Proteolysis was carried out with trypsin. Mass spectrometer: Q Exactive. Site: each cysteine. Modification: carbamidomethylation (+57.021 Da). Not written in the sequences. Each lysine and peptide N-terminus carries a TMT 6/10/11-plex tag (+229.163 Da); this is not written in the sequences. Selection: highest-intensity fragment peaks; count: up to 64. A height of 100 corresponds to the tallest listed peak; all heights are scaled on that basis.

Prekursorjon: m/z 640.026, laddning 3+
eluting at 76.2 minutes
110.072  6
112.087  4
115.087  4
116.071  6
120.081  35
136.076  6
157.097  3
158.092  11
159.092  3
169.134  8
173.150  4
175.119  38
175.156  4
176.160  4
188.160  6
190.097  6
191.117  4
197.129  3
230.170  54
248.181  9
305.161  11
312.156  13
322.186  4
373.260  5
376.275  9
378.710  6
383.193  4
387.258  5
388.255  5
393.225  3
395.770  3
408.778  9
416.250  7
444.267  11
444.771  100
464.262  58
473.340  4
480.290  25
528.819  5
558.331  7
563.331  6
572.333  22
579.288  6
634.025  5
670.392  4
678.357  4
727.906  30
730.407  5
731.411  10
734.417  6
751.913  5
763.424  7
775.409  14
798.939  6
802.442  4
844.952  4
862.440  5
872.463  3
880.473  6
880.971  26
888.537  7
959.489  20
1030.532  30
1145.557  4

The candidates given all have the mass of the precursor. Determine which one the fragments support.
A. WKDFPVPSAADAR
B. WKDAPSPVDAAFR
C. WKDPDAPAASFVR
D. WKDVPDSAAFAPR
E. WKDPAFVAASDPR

Result: B, WKDAPSPVDAAFR. Matched ions (b and y): 9 for A, 23 for B, 9 for C, 9 for D and 11 for E.

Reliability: 0.99
Labelled peaks: 444.771 [b3++], 464.262 [y4], 230.170 [intact tag], 175.119 [y1], 120.081 [immonium F], 1030.532 [y10], 727.906 [b9++], 480.290 [b4++], 572.333 [b6++], 959.489 [y9], 775.409 [y7], 312.156 [int. PVD], 305.161 [y2-NH3], 158.092 [y1-NH3], 169.134 [int. PV-CO], 888.537 [b3], 763.424 [b10++], 416.250 [b1], 579.288 [y5], 563.331 [b6-H2O++], 798.939 [b11++], 862.440 [y8], 388.255 [a1], 528.819 [b5++], 387.258 [b2++], 751.913 [y12++], 634.025 [prec-H2O+++], 1145.557 [y11], 383.193 [int. PVDA], 670.392 [b8++], 112.087 [immonium R-NH3], 678.357 [y6], 322.186 [y2], 159.092 [immonium W], 393.225 [y3], 197.129 [int. PV]